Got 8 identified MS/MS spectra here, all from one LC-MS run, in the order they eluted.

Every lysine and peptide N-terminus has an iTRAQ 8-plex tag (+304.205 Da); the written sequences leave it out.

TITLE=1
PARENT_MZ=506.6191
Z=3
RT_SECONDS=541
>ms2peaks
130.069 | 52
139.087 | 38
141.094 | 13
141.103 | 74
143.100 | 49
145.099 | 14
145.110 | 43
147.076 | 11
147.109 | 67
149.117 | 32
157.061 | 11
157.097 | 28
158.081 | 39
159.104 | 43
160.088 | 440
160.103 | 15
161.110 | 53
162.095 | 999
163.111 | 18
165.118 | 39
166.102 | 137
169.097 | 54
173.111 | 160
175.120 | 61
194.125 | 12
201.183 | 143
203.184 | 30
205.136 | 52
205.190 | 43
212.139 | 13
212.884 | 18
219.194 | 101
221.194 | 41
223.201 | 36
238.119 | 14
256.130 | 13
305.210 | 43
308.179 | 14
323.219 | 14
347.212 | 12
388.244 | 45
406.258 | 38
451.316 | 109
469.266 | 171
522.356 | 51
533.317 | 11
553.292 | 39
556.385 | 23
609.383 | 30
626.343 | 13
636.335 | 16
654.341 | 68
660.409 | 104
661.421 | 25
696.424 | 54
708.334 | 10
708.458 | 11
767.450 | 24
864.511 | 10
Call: TM[+15.9949]TPASSAK
Assignment confidence: probable
Calculated mass: 1516.8381 Da
Share of listed intensity explained: 13%
Measured neutral mass: 1516.835 Da
Peak assignments: intact tag at 305.21 | b1 at 406.26 | y1 at 451.32 | y2 at 522.36 | b2 at 553.29 | y3 at 609.38 | a3 at 626.34 | b3-H2O at 636.34 | b3 at 654.34 | y4 at 696.42 | y5 at 767.45 | y6 at 864.51

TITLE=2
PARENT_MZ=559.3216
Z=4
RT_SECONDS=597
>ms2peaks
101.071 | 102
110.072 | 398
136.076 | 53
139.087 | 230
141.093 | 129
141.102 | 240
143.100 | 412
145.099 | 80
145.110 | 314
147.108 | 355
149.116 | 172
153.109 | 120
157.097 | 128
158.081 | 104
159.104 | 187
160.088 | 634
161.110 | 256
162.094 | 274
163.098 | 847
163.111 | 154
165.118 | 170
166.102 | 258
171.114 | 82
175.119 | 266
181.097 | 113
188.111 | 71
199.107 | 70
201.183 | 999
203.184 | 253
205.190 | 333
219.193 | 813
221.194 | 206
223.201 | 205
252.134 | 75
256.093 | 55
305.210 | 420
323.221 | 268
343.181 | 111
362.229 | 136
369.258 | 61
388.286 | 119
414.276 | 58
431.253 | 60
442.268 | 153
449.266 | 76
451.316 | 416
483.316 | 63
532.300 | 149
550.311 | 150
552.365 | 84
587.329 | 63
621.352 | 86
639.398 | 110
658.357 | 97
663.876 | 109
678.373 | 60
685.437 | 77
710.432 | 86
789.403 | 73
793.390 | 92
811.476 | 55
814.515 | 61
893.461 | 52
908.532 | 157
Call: GSTAGDTKPTASTK
Assignment confidence: probable
Calculated mass: 2233.2682 Da
Share of listed intensity explained: 18%
Measured neutral mass: 2233.257 Da
Peak assignments: intact tag at 305.21 | b1 at 362.23 | b2-H2O at 431.25 | b2 at 449.27 | y1 at 451.32 | b3-H2O at 532.30 | b3 at 550.31 | y2 at 552.37 | b4 at 621.35 | y3 at 639.40 | b8^2 at 663.88 | b5 at 678.37 | y4 at 710.43 | b6 at 793.39 | y5 at 811.48 | y6 at 908.53

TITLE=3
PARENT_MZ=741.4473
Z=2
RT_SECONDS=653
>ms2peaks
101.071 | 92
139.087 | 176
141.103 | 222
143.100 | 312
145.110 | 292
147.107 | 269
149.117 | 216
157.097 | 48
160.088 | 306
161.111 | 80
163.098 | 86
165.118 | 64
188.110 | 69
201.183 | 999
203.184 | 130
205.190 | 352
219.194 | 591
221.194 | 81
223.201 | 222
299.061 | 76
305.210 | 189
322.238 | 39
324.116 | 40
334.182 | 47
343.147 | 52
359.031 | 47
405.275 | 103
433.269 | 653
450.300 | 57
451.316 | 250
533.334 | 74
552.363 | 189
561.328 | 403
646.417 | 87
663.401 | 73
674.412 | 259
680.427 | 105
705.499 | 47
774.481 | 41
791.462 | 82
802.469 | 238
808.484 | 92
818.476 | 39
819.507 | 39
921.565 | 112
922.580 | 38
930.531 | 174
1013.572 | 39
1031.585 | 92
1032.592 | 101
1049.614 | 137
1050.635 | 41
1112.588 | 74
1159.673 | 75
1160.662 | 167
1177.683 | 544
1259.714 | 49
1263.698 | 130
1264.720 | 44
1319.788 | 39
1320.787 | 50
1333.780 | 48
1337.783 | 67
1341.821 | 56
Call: QQLQQTK
Assignment confidence: confident
Calculated mass: 1480.8823 Da
Share of listed intensity explained: 35%
Measured neutral mass: 1480.880 Da
Peak assignments: imm. Q at 101.07 | intact tag at 305.21 | a1 at 405.28 | b1 at 433.27 | y1 at 451.32 | a2 at 533.33 | y2 at 552.36 | b2 at 561.33 | a3 at 646.42 | y3-NH3 at 663.40 | b3 at 674.41 | y3 at 680.43 | y4-NH3 at 791.46 | b4 at 802.47 | y4 at 808.48 | y5 at 921.57 | b5 at 930.53 | b6-H2O at 1013.57 | b6 at 1031.59 | y6-NH3 at 1032.59 | y6 at 1049.61

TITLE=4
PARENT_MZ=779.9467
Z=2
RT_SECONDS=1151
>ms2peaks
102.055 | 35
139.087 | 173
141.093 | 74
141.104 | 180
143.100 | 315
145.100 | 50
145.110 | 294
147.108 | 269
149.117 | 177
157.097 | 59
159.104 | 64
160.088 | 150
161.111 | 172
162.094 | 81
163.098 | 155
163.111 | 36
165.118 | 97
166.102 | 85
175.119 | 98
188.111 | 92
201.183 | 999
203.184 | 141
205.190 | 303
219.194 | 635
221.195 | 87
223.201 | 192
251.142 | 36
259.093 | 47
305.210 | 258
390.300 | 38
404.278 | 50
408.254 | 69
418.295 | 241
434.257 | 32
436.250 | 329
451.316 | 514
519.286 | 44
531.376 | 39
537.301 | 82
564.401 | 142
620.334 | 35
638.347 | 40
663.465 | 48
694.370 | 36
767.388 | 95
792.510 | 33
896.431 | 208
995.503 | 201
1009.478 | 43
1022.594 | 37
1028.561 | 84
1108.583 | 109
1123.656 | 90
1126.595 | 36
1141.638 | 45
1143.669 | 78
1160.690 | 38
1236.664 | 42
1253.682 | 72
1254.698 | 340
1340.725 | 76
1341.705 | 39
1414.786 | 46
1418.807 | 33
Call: MTTEEVIK
Assignment confidence: probable
Calculated mass: 1557.8898 Da
Share of listed intensity explained: 27%
Protein's organism: Acanthochromis polyacanthus
Measured neutral mass: 1557.879 Da
Peak assignments: imm. E at 102.06 | intact tag at 305.21 | a1 at 408.25 | b1 at 436.25 | y1 at 451.32 | b2-H2O at 519.29 | b2 at 537.30 | y2 at 564.40 | b3-H2O at 620.33 | b3 at 638.35 | y3 at 663.47 | b4 at 767.39 | y4 at 792.51 | b5 at 896.43 | b6 at 995.50 | y6 at 1022.59 | b7 at 1108.58 | y7 at 1123.66

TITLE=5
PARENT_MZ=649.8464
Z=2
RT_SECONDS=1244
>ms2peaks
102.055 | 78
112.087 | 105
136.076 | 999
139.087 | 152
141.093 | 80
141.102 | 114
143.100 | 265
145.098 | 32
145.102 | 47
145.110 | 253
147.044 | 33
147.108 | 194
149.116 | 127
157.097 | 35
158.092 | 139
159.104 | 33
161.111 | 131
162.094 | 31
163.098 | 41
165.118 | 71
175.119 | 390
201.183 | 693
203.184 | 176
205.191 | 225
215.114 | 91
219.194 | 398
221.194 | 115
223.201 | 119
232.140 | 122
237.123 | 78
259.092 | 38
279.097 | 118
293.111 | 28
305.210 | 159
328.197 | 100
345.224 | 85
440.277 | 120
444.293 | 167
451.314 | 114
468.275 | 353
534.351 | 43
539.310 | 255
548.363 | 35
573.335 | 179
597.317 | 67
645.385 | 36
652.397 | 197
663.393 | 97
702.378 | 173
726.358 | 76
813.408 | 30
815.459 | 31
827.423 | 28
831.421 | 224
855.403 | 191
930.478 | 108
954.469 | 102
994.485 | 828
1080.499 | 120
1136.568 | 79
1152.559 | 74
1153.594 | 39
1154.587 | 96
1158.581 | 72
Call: YEEEVLGR
Assignment confidence: confident
Calculated mass: 1297.6821 Da
Share of listed intensity explained: 40%
Measured neutral mass: 1297.678 Da
Peak assignments: imm. E at 102.06 | imm. R-NH3 at 112.09 | imm. Y at 136.08 | y1-NH3 at 158.09 | y1 at 175.12 | y2-NH3 at 215.11 | y2 at 232.14 | intact tag at 305.21 | y3-NH3 at 328.20 | y3 at 345.22 | a1 at 440.28 | y4 at 444.29 | b1 at 468.28 | y5 at 573.34 | b2 at 597.32 | y6 at 702.38 | b3 at 726.36 | y7-H2O at 813.41 | y7 at 831.42 | b4 at 855.40 | b5 at 954.47

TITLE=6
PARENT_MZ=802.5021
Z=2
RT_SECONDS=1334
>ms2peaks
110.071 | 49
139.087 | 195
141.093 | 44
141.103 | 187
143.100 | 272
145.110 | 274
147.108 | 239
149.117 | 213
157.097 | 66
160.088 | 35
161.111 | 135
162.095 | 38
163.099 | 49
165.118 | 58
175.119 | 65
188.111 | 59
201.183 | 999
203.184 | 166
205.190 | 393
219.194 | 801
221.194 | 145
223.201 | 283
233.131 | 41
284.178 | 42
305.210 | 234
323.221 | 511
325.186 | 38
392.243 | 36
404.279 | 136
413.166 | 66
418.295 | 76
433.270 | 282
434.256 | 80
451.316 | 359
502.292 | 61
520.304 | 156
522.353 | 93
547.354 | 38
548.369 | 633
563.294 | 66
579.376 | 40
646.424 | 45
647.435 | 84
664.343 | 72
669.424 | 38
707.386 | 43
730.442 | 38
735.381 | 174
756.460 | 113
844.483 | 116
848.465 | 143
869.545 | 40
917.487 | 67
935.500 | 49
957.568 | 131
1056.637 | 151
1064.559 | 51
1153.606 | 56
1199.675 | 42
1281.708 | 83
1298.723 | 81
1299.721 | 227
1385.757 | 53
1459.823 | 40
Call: QSPINIVPK
Assignment confidence: confident
Calculated mass: 1602.9919 Da
Share of listed intensity explained: 24%
Measured neutral mass: 1602.990 Da
Peak assignments: intact tag at 305.21 | internal PIN at 325.19 | b1 at 433.27 | y1 at 451.32 | b2-H2O at 502.29 | b2 at 520.30 | y2 at 548.37 | y3 at 647.44 | b4 at 730.44 | b5 at 844.48 | b6 at 957.57 | b7 at 1056.64

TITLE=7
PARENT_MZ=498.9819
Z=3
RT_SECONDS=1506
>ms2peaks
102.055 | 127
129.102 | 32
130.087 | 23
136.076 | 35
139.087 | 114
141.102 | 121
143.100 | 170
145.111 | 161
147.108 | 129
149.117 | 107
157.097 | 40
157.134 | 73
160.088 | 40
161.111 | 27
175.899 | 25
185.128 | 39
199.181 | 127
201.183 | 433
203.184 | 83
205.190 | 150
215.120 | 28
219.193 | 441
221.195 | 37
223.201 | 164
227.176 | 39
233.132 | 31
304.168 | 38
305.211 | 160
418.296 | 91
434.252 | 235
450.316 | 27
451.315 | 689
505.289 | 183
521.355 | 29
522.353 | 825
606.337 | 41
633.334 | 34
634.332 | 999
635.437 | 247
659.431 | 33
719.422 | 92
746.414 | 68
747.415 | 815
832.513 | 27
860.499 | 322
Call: EAELLIAK
Assignment confidence: confident
Calculated mass: 1493.9279 Da
Share of listed intensity explained: 65%
Measured neutral mass: 1493.924 Da
Peak assignments: imm. E at 102.06 | internal IA-CO at 157.13 | internal IA at 185.13 | internal LL-CO at 199.18 | internal LL at 227.18 | intact tag at 305.21 | b1 at 434.25 | y1 at 451.32 | b2 at 505.29 | y2 at 522.35 | a3 at 606.34 | b3 at 634.33 | y3 at 635.44 | a4 at 719.42 | b4 at 747.42 | b5 at 860.50

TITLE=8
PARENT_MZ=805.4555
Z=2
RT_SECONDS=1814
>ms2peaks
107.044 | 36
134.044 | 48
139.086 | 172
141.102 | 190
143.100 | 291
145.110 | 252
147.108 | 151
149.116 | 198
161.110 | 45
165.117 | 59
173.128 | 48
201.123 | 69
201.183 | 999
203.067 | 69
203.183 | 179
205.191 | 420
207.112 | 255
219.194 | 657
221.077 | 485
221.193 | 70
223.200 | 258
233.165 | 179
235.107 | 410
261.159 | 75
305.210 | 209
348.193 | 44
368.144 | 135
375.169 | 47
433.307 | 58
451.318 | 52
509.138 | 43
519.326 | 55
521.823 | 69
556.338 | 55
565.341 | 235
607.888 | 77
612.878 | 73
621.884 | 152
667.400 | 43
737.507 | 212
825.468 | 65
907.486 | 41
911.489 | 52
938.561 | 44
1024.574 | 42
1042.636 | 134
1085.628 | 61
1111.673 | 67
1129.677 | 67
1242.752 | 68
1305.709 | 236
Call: KSFASLFSD
Assignment confidence: confident
Calculated mass: 1608.8973 Da
Share of listed intensity explained: 26%
Protein's organism: Acanthochromis polyacanthus
Measured neutral mass: 1608.896 Da
Peak assignments: y1 at 134.04 | y2-H2O at 203.07 | y2 at 221.08 | intact tag at 305.21 | internal SLF at 348.19 | y3 at 368.14 | b4^2 at 521.82 | b5-H2O^2 at 556.34 | b5^2 at 565.34 | b6-H2O^2 at 612.88 | b6^2 at 621.88 | b1 at 737.51 | b4 at 1042.64 | b5-H2O at 1111.67 | b5 at 1129.68 | b6 at 1242.75

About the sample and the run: Taxonomy: Acanthochromis polyacanthus. Recorded for this sample: material: whole brain; time: juvenile, 5 weeks old; extract: protein, tryptic peptides, SCX fractionated; mixed channels: control and elevated CO2 (short-term, long-term, inter-generational) for sensitive and tolerant parental phenotypes. Proteins were proteolysed with trypsin. Instrument used: Q Exactive HF.